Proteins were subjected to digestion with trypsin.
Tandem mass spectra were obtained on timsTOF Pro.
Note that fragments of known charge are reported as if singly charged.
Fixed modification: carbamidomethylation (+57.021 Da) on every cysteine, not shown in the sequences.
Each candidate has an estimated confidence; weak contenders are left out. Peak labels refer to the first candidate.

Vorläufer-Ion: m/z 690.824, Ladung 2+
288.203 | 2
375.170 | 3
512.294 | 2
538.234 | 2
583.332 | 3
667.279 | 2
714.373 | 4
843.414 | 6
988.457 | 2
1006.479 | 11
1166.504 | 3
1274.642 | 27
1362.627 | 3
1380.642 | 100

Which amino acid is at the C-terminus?
Arginine, R.

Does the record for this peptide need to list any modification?
Yes; hydroxyisobutyrylation on K1.

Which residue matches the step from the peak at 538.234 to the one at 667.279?
Difference 129.045, in line with glutamate (E) (residue mass 129.043).

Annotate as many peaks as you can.
288.203: y2
512.294: y4
583.332: y5
714.373: y6
843.414: y7
1006.479: y8
1166.504: y9
375.170: b2
538.234: b3
667.279: b4
1380.642: prec

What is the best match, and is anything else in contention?
K(hib)CYEMASHLR (90%)

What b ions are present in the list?
b2, b3 and b4.

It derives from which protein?
Profilin-1 (Pfn1, P62962), residues 127 to 136.